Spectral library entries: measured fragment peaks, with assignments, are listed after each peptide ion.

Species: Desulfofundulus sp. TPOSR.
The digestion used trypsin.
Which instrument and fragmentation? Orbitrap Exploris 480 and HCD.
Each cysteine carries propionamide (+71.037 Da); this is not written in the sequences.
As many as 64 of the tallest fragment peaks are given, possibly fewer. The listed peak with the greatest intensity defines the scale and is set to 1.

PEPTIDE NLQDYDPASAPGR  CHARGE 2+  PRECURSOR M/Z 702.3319
(655.3544 1.00) = y7
(1157.5642 0.89)
(959.4623 0.85)
(218.0965 0.65)
(480.2343 0.65)
(170.0932 0.61)
(579.2851 0.57)
(200.1400 0.39) = a2
(1048.4745 0.35) = y10
(199.1084 0.31)
(1159.5483 0.29)
(171.1131 0.25)
(246.0912 0.24)
(1176.5331 0.23) = y11
(770.3835 0.21) = y8
(329.1933 0.20) = y3
(933.4454 0.19) = y9
(747.3815 0.17)
(1060.5090 0.13)
(228.1345 0.13) = b2
(101.0713 0.13) = imm(Q)
(535.7501 0.12)
(530.7581 0.12)
(618.3405 0.11)
(1177.5149 0.10)
(356.1955 0.10) = b3
(645.3102 0.10) = y12(2+)
(1140.5464 0.08)
(570.2800 0.08)
(400.2329 0.07) = y4
(471.2207 0.07) = b4
(175.1213 0.07) = y1
(487.2635 0.07) = y5
(1139.5503 0.07)
(104.0530 0.07)
(244.0940 0.07)
(343.1453 0.06)
(650.3014 0.06)
(129.1028 0.06)
(153.0667 0.06)
(644.8075 0.06)
(862.4070 0.06)
(1030.4769 0.06) = y10-18
(367.1618 0.05)
(136.0768 0.05) = imm(Y)
(229.0658 0.05)
(831.3663 0.05)
(1029.4745 0.05)
(649.7978 0.05)
(693.3202 0.05) = p-18(2+)
(522.1853 0.05) = internal QDYD
(183.1143 0.04)
(504.1749 0.04)
(1160.5216 0.04)
(942.4510 0.04)
(557.2694 0.04)
(1070.4900 0.04)
(328.1795 0.03) = y7(2+)
(454.1974 0.03) = b4-17
(432.2603 0.03)
(959.7149 0.03)
(558.2958 0.03) = y6
(571.2746 0.03)
(128.6223 0.03)
Assignment confidence: 99%